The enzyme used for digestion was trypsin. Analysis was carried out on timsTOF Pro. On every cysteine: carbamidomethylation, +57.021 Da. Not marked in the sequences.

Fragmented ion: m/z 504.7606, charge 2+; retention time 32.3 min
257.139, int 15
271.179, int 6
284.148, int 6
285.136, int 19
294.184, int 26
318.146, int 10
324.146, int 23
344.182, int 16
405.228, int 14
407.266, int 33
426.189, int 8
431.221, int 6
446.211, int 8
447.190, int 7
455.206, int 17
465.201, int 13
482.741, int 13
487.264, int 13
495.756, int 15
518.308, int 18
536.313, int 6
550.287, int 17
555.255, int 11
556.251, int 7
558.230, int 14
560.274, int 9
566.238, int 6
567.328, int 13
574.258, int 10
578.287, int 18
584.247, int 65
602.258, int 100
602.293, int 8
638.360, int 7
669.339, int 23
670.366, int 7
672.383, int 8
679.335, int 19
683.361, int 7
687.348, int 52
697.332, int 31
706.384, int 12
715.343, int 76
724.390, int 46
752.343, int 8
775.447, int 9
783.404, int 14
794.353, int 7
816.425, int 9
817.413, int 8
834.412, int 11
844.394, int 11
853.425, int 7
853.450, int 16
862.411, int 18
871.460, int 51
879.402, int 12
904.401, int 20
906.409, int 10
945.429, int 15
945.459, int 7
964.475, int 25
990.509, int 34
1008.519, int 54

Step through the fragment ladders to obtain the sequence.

Charge 2+ and m/z 504.7606 put the neutral mass of the precursor at 1007.507 Da.

y ions read from the C-terminal end; the starting point is water plus a proton (19.018):
y2 294.184: +275.166 = a mass that would fit F + K
y3 407.266: +113.082 = L/I
y4 536.313: +129.047 = E
y6 724.390: +188.077 = a mass that would fit G + M, or S + T
y7 871.460: +147.070 = F
What is left from the last y ion to MH+: 137.05 = H

b series, read from the N-terminus, starting from a proton (1.007):
b2 285.136: +284.129 = a mass that would fit F + H
b ion 602.258: +317.122 = a mass that would fit M + W
b ion 715.343: +113.085 = L/I
b ion 862.411: +147.068 = F
The whole peptide (MH+ - H2O) lies 128.09 above the last b ion, matching K

Combined: HF<gap 188.077>ELFK. These steps give only the mass of each gap. L = Leu or Ile.

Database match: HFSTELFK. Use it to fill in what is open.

188.077 = ST (calculated 188.080)
Its calculated mass is 1007.508 Da, and the precursor gives 1007.507.

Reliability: 0.99
Peak identities: [(257.139, "a2"), (285.136, "b2"), (294.184, "y2"), (344.182, "int. TEL"), (407.266, "y3"), (455.206, "b4-H2O"), (465.201, "int. FSTE"), (495.756, "parent-H2O^2"), (536.313, "y4"), (584.247, "b5-H2O"), (602.258, "b5"), (687.348, "a6"), (697.332, "b6-H2O"), (706.384, "y6-H2O"), (715.343, "b6"), (724.390, "y6"), (834.412, "a7"), (844.394, "b7-H2O"), (853.450, "y7-H2O"), (862.411, "b7"), (871.460, "y7"), (1008.519, "parent")]